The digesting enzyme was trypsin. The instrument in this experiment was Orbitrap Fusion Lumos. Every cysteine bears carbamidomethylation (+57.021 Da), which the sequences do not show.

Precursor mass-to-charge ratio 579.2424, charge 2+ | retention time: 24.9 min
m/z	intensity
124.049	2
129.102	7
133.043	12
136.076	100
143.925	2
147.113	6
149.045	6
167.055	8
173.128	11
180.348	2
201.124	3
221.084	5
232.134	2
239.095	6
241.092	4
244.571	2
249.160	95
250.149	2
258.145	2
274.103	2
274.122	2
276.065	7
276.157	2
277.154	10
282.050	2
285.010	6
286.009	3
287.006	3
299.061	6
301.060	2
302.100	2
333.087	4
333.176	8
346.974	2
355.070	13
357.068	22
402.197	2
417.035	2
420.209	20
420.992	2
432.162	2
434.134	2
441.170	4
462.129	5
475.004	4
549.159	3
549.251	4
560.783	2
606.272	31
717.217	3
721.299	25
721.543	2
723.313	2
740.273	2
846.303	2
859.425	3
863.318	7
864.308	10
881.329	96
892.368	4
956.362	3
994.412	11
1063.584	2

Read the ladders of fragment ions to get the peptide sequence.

For the precursor at m/z 579.2424 in charge state 2+, the neutral mass is 1156.470 Da.

Reading from the C-terminal end, the y series starts at water plus a proton (19.018):
y1 147.113: +128.095 = K
y2 276.157: +129.044 = E
y3 333.176: +57.019 = G
y4 420.209: +87.033 = S
y5 549.251: +129.042 = E
y6 606.272: +57.021 = G
y7 721.299: +115.027 = D
y8 881.329: +160.030 = C(+57.02)
y9 994.412: +113.083 = L/I
Final y -> MH+: 163.07 = Y

For the matched peptide, YICDGESGEK, the calculated mass is 1156.471 Da. The mass differences alone cannot distinguish L from I.

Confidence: very strong
Assignments: 147.113 = y1 | 276.157 = y2 | 333.176 = y3 | 420.209 = y4 | 549.251 = y5 | 606.272 = y6 | 721.299 = y7 | 881.329 = y8 | 441.170 = y8^2 | 994.412 = y9 | 277.154 = b2 | 129.102 = y1-H2O | 258.145 = y2-H2O | 402.197 = y4-H2O | 863.318 = y8-H2O | 432.162 = y8-H2O^2 | 249.160 = a2 | 274.103 = int GES | 274.122 = int IC | 276.065 = int CD | 302.100 = int DGE | 333.087 = int CDG | 462.129 = int CDGE | 133.043 = C(cam) immonium | 136.076 = Y immonium